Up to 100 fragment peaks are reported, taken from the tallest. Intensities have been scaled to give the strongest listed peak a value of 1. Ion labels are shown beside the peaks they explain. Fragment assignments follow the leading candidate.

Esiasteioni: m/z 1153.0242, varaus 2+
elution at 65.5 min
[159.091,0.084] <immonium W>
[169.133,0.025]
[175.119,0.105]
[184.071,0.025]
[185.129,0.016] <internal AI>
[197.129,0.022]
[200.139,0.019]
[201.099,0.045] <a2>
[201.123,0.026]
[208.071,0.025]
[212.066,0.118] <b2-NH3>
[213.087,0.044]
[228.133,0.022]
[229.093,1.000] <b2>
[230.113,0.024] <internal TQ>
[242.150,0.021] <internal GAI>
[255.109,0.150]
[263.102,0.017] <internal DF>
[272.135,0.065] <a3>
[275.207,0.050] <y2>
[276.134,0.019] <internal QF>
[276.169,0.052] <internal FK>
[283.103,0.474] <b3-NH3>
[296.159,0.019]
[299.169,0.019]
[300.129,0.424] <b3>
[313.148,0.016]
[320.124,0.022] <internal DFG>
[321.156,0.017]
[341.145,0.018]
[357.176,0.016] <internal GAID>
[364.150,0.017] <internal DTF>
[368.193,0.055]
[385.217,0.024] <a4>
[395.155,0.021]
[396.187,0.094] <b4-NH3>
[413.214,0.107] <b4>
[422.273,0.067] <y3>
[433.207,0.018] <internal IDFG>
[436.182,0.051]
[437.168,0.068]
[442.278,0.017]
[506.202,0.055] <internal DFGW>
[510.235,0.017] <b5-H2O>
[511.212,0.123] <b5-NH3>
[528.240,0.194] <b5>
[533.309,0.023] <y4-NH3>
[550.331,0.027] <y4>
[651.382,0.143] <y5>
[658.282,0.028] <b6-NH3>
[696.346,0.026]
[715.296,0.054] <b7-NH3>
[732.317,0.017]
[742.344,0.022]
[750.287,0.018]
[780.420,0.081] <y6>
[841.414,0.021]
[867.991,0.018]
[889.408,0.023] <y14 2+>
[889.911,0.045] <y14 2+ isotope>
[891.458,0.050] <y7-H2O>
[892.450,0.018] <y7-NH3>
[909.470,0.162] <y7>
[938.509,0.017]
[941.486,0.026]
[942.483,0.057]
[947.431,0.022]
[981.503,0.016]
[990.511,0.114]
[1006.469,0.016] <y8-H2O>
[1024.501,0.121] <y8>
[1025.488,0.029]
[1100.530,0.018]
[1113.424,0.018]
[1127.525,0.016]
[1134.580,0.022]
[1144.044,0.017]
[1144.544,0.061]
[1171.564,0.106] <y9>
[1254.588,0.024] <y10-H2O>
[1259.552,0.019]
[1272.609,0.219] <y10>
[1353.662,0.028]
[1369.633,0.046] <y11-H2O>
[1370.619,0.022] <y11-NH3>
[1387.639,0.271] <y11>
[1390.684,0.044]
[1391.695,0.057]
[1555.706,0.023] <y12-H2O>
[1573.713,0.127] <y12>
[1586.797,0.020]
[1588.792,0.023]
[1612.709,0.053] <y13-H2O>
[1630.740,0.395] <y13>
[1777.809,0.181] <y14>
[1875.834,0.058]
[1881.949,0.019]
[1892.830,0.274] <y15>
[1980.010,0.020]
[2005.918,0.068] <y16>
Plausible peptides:
  [+57.0215]-NGAIDFGWDTFDEETQFKK: 40%
Precursor neutral mass: 2304.034 Da

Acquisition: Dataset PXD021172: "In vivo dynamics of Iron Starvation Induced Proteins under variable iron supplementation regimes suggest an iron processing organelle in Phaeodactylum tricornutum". Sample from Phaeodactylum tricornutum. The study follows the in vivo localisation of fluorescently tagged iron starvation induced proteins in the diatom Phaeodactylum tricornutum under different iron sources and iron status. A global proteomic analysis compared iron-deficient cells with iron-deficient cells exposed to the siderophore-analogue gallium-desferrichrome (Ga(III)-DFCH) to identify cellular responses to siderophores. Recorded for this sample: material: cells. The digestion used trypsin. Measurements were performed with Q Exactive Plus as the instrument.